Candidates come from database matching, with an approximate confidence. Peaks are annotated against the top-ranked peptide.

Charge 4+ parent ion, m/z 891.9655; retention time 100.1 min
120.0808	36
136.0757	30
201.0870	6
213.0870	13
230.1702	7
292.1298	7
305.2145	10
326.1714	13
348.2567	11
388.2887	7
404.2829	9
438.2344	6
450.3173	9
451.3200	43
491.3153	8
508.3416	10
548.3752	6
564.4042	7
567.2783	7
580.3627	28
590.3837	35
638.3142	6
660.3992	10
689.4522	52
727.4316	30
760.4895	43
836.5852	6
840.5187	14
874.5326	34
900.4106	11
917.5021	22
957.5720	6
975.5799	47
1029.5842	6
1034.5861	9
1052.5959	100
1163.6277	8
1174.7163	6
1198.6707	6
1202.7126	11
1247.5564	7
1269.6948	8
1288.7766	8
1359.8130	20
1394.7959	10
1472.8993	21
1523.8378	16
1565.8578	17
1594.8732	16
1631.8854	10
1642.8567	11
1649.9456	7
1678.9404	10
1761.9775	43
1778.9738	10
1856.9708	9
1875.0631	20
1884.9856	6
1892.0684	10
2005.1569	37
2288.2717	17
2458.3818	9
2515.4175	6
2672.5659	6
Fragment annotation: y1 +K[TMTpro] 451.3200, y2 +E 580.3627, y3 +F 727.4316, y4 +L 840.5187, y6 +PD 1052.5959, b1 +[TMTpro]-V 404.2829, b2 +S 491.3153, b3 +V 590.3837, b4 +V 689.4522, b5 +A 760.4895, b6 +N 874.5326, b7 +T 975.5799, y6-H2O 1034.5861, y7-NH3 1163.6277, b7-H2O 957.5720, b10-H2O 1198.6707, b12-H2O 1394.7959, b13-H2O 1523.8378, b14-H2O 1594.8732, b16-H2O 1856.9708, internal-EA 201.0870, internal-PD 213.0870, internal-YQ 292.1298, internal-PVE 326.1714, internal-PSGPV 438.2344, internal-PSGPVE 567.2783, immonium F 120.0808, immonium Y 136.0757, cleaved tag 305.2145
Best hit: [TMTpro]-VSVVANTPSGPVEAFDFAEYQPDLFEK[TMTpro]
Match probability: 90%
Intensity explained: 61% | Bond coverage: 12 of 26 | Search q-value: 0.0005 | Measured neutral mass: 3563.833 Da | Stretches of unproven order: P8-Q21, P22-D23

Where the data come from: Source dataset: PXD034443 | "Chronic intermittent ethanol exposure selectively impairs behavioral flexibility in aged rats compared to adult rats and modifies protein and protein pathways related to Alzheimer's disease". Source organism: Rattus norvegicus. The sample: material: hippocampus; time: aged (70 weeks old at start); tmt mix: ethanol gavage and water gavage rats; fraction: 24. The proteins were cleaved with trypsin. Instrument of acquisition: Q Exactive HF.